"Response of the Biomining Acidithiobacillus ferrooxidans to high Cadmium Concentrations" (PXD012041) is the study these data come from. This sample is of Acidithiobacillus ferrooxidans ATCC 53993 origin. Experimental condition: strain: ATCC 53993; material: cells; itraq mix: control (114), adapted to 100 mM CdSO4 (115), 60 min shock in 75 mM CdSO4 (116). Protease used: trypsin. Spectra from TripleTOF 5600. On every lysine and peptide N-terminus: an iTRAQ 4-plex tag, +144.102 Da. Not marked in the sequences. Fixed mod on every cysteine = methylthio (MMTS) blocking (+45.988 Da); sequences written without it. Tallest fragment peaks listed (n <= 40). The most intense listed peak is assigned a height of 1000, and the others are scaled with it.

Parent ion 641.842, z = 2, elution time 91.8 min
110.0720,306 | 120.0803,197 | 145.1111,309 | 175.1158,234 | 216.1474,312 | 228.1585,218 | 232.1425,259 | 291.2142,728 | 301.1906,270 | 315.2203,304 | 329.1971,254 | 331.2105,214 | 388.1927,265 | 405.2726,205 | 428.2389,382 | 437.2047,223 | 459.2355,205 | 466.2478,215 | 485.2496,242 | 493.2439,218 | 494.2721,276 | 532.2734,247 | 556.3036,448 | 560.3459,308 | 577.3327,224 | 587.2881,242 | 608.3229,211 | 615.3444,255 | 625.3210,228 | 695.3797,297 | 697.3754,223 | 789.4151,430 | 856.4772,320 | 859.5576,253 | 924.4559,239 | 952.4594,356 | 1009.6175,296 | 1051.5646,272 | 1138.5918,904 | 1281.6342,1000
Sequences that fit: {"SVYMVEALAR": "almost certain, 99%"}
Modified residues: only the fixed ones; Intensity explained: 20%; Cleavages seen: 6 of 9; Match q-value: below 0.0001; Neutral mass: 1281.669 Da
Marked peaks: 145.1111 = whole tag | 175.1158 = y1 | 232.1425 = b1 | 331.2105 = b2 | 494.2721 = b3 | 625.3210 = b4 | 789.4151 = y7 | 924.4559 = b7 | 1051.5646 = y9